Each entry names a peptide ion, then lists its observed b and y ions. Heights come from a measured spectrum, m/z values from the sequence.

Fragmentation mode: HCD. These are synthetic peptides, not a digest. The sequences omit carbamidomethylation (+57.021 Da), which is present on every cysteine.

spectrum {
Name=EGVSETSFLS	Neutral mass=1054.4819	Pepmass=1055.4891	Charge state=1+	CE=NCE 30
m/z,int,annotation
603.262,100,b6
373.172,91,b4
187.071,87,b2
690.294,83,b7
286.140,78,b3
837.362,52,b8
219.134,39,y2
366.202,26,y3
950.447,26,b9
453.234,11,y4
554.282,11,y5
}

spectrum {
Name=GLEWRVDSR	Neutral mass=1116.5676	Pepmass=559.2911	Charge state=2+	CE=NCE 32
m/z,int,annotation
262.151,100,y2
856.431,74,b7
409.717,17,y6^2
171.113,6,b2
175.119,5,y1
476.246,3,y4
642.336,3,b5
300.155,2,b3
377.178,2,y3
943.463,2,b8
474.238,1,y7^2
}

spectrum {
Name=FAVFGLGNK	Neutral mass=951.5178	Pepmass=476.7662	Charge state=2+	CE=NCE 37
m/z,int,annotation
219.113,100,b2
318.181,56,b3
635.355,48,b6
488.283,47,y5
261.156,24,y2
734.420,17,y7
147.113,16,y1
431.261,15,y4
805.457,8,y8
}

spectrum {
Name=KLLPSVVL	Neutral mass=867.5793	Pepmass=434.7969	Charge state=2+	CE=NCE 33
m/z,int,annotation
638.424,100,b6
132.102,46,y1
737.492,27,b7
231.170,23,y2
539.355,19,b5
355.270,18,b3
514.324,5,y5
242.186,3,b2
369.250,3,b7^2
}

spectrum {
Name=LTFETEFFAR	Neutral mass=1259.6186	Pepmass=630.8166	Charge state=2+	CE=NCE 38
m/z,int,annotation
770.383,100,y6
1046.494,76,y8
899.426,71,y7
540.293,53,y4
175.119,38,y1
669.336,33,y5
215.139,29,b2
1147.542,23,y9
393.224,19,y3
246.156,14,y2
362.207,1,b3
}

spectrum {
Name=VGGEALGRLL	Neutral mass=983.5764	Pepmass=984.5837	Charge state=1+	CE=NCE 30
m/z,int,annotation
642.430,100,y6
740.405,93,b8
853.489,27,b9
414.198,25,b5
571.393,16,y5
527.282,14,b6
343.161,11,b4
828.494,11,y8
458.309,9,y4
}

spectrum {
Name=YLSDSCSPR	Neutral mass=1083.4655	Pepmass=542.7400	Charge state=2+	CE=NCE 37
m/z,int,annotation
808.325,100,y7
606.266,50,y5
721.293,16,y6
921.409,14,y8
277.155,9,b2
272.172,8,y2
175.119,7,y1
359.204,7,y3
519.234,7,y4
}